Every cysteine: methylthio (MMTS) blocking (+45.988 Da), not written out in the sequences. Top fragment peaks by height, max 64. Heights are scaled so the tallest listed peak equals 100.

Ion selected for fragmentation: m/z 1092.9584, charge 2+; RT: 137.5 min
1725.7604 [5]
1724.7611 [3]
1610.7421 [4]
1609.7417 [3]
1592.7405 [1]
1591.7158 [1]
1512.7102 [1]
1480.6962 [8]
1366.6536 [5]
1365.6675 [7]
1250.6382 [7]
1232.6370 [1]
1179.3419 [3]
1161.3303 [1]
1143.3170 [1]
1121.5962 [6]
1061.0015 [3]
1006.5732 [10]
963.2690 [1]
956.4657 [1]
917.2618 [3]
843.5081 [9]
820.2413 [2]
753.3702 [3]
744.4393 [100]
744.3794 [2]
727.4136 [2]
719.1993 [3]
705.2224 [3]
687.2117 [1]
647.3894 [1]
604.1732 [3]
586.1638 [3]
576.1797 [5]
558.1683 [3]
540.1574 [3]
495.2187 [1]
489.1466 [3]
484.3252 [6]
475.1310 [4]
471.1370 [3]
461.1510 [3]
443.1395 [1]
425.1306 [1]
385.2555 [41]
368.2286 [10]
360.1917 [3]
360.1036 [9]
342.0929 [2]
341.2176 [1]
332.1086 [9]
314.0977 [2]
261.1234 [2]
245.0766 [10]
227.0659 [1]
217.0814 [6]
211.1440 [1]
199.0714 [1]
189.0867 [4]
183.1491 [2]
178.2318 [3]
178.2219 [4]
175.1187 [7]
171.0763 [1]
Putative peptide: SEDEDEDDEDYVPYVPLR
Assignment confidence: 99%
PTMs: none | Calculated monoisotopic mass: 2183.9019 Da | Error: +0.2 ppm | Intensity explained: 88% | Bond coverage: 15 of 17 | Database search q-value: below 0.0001 | Source protein: Probable ATP-dependent RNA helicase DDX41 (Ddx41, Q91VN6) | Observed mass: 2183.902 Da | Order not fixed by the main ion series: S1-E2, P16-L17
Assignments:
m/z 175.1187: y1+
m/z 183.1491: internal PL-CO
m/z 189.0867: a2+
m/z 199.0714: b2-H2O+
m/z 211.1440: internal PL
m/z 217.0814: b2+
m/z 227.0659: internal ED-H2O
m/z 245.0766: internal ED
m/z 261.1234: internal PY
m/z 314.0977: b3-H2O+
m/z 332.1086: b3+
m/z 342.0929: internal DED-H2O
m/z 360.1036: internal DED
m/z 360.1917: internal YVP
m/z 368.2286: y3-NH3+
m/z 385.2555: y3+
m/z 443.1395: b4-H2O+
m/z 461.1510: b4+
m/z 475.1310: internal DEDD
m/z 484.3252: y4+
m/z 489.1466: internal EDED
m/z 558.1683: b5-H2O+
m/z 576.1797: b5+
m/z 647.3894: y5+
m/z 687.2117: b6-H2O+
m/z 705.2224: b6+
m/z 727.4136: y6-NH3+
m/z 744.4393: y6+
m/z 820.2413: b7+
m/z 843.5081: y7+
m/z 917.2618: b8-H2O+
m/z 1006.5732: y8+
m/z 1121.5962: y9+
m/z 1161.3303: b10-H2O+
m/z 1179.3419: b10+
m/z 1232.6370: y10-H2O+
m/z 1250.6382: y10+
m/z 1365.6675: y11+
m/z 1480.6962: y12+
m/z 1591.7158: y13-H2O+
m/z 1609.7417: y13+
m/z 1610.7421: y13+ M+1
m/z 1724.7611: y14+
m/z 1725.7604: y14+ M+1

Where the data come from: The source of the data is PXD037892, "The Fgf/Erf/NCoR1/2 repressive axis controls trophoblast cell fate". Species: Mus musculus. The sample: strain: TSGFP trophoblast stem cell line; material: trophoblast stem cells; genotype: Tbl1x-3xFlag overexpression; treatment: PD0325901; dose: 3 µM; extract: anti-FLAG co-immunoprecipitation of nuclear extract, on-bead digest; method: Orbitrap Fusion Lumos. Cleaved with trypsin. The technique used to fragment the peptides was HCD.